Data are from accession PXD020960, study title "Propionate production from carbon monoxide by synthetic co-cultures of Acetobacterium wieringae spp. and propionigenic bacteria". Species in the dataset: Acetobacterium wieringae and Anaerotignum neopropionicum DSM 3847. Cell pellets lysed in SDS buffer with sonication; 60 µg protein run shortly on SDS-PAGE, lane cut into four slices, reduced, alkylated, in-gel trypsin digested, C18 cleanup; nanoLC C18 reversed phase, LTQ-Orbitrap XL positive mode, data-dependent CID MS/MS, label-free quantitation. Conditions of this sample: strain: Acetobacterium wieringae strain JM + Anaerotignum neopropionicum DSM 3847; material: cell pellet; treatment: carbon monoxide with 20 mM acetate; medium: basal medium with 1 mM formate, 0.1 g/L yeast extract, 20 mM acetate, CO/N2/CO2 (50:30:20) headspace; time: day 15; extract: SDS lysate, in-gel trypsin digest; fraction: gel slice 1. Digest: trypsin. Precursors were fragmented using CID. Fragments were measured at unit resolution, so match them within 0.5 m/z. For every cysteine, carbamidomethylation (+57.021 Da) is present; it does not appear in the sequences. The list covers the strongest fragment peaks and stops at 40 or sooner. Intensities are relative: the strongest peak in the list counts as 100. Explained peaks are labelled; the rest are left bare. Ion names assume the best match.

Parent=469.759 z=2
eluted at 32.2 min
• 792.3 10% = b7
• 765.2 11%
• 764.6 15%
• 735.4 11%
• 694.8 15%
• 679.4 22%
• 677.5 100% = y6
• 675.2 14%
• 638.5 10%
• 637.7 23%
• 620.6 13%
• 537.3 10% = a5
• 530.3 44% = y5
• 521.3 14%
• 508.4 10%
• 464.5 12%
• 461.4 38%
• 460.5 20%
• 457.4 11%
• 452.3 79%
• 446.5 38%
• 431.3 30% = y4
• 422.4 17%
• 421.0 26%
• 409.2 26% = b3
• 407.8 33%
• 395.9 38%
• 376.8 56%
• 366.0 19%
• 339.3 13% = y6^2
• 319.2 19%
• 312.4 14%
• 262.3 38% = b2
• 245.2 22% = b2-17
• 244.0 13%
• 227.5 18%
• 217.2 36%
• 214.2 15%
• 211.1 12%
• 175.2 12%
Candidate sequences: {"FNFVGLNK": 0.98}
Modified residues: none
Calculated mass: 937.5022 Da
Share of listed intensity explained: 30%
Bond coverage: 4 of 7
Protein match: Cellulosome-anchoring protein (ancA_4, A0A136WF80)
Location: 444-451
Organism: Anaerotignum neopropionicum
Measured neutral mass: 937.503 Da